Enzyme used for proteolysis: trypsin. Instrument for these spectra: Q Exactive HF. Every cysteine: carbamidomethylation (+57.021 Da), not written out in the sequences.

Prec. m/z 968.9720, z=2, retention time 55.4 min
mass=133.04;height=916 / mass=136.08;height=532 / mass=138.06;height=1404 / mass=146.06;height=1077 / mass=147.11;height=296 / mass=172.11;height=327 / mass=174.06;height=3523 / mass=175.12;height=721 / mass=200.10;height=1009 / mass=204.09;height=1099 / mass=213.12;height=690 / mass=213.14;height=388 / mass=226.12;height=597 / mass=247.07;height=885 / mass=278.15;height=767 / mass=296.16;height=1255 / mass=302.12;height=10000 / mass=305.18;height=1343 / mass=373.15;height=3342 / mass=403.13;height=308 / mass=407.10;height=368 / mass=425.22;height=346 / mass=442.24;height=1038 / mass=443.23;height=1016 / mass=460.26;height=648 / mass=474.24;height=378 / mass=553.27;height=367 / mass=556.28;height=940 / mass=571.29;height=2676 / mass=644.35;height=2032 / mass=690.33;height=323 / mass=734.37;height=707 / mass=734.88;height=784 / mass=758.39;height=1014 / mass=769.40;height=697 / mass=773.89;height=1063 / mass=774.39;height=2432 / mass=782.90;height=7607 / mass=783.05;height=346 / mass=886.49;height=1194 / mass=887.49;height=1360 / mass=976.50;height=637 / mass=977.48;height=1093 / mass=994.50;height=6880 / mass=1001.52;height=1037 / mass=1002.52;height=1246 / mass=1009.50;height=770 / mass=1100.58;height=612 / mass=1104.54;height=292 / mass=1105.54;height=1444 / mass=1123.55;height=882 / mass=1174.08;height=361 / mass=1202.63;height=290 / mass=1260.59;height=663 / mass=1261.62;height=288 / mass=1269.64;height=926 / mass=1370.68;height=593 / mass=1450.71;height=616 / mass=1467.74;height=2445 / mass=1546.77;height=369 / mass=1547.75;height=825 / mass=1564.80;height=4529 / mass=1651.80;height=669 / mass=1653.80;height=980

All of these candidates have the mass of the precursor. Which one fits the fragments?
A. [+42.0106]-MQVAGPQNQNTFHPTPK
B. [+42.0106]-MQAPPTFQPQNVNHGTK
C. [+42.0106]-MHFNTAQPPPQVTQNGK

Result: B, [+42.0106]-MQAPPTFQPQNVNHGTK. A count of matched b and y ions gives 3 for A, 15 for B and 2 for C.

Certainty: almost certain, 99%
Marked peaks:
  147.11 y(1)
  305.18 y(3)
  442.24 y(4)
  556.28 y(5)
  769.40 y(7)
  994.50 y(9)
  1269.64 y(11)
  1370.68 y(12)
  1467.74 y(13)
  734.37 y(13)++
  1564.80 y(14)
  782.90 y(14)++
  174.06 b(1)
  302.12 b(2)
  373.15 b(3)
  425.22 y(4)-NH3
  976.50 y(9)-H2O
  977.48 y(9)-NH3
  1104.54 y(10)-H2O
  1105.54 y(10)-NH3
  553.27 y(10)-NH3++
  1450.71 y(13)-NH3
  1546.77 y(14)-H2O
  1547.75 y(14)-NH3
  773.89 y(14)-H2O++
  774.39 y(14)-NH3++
  146.06 a(1)
  172.11 int QA-CO
  200.10 int QA
  226.12 int QP
  278.15 int PPT-H2O
  296.16 int PPT
  443.23 int PPTF
  474.24 int PTFQ
  571.29 int PPTFQ
  690.33 int PQNVNH
  734.88 y(13)++ 13C
Apparently also in the isolation window: MDCSPNM[+15.9949]YHVASEYTVDKNPVWSR [z=3] - y(1) 175.12, b(2) 247.07, b(3) 407.10, y(5) 644.35, y(6) 758.39, y(7) 886.49, y(8) 1001.52